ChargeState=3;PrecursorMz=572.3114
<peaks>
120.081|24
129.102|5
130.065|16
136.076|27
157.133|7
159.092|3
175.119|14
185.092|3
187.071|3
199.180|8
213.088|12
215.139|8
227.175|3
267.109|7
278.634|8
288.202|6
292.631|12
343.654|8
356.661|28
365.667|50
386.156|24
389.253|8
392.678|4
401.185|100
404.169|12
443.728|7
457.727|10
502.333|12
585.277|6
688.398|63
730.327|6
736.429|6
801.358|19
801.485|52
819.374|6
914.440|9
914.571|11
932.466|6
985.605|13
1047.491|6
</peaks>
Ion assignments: 401.185 b7^2; 688.398 y6; 801.485 y7; 365.667 b6^2; 356.661 b6-18^2; 386.156 b3-18; 801.358 b7; 175.119 y1; 985.605 y9; 292.631 b5-18^2; 502.333 y4; 404.169 b3; 914.571 y8; 457.727 b8^2; 914.440 b8; 389.253 y3; 199.180 LL-28 internal; 215.139 LT internal; 267.109 b2; 288.202 y2; 730.327 b6; 187.071 DA internal; 227.175 LL internal
Peptide: HEHPTQALLDALTIR, 0.99
Mods: none
Molecular formula: C75H123N23O23
Calculated monoisotopic mass: 1713.9162 Da
Matched intensity: 76%
From protein: Aspartate carbamoyltransferase catalytic subunit (pyrB, A1B548)
Protein positions: 133-147
Organism: Paracoccus denitrificans
Order taken from the database: H1-E2, P4-Q6, D10-A11

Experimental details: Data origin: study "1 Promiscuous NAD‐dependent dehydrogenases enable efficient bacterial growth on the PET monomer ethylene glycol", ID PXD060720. The biological material was derived from Paracoccus denitrificans SD1. Proteolytic enzyme: trypsin. Fragment spectra were generated by HCD and measured on Orbitrap Exploris 480.